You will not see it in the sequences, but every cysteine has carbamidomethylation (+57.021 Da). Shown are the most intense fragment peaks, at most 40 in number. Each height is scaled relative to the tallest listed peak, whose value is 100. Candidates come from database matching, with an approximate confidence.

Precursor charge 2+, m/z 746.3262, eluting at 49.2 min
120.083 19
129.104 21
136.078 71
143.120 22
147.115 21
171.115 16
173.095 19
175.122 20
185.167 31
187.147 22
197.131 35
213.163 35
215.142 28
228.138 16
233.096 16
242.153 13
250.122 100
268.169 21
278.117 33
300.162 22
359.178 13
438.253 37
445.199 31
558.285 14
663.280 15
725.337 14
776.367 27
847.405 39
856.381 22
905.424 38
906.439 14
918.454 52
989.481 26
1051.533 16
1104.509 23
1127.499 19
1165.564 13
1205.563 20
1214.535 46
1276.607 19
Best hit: NYSGDVMNFDMAK (90%)
Mods: none | Monoisotopic mass: 1490.6170 Da | Precursor mass error: +14.0 ppm | Explained intensity: 34% | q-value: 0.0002
Annotated peaks: 250.122 a2; 136.078 immonium Y; 1214.535 y11; 278.117 b2; 856.381 y7; 147.115 y1; 129.104 y1-H2O; 1127.499 y10; 120.083 immonium F; 725.337 y6

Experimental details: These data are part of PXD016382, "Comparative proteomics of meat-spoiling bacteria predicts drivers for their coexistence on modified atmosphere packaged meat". Experimental condition: material: bacterial cells; medium: meat simulation medium; time: exponential growth phase. Digestion: trypsin. Setup: Q Exactive HF-X, HCD.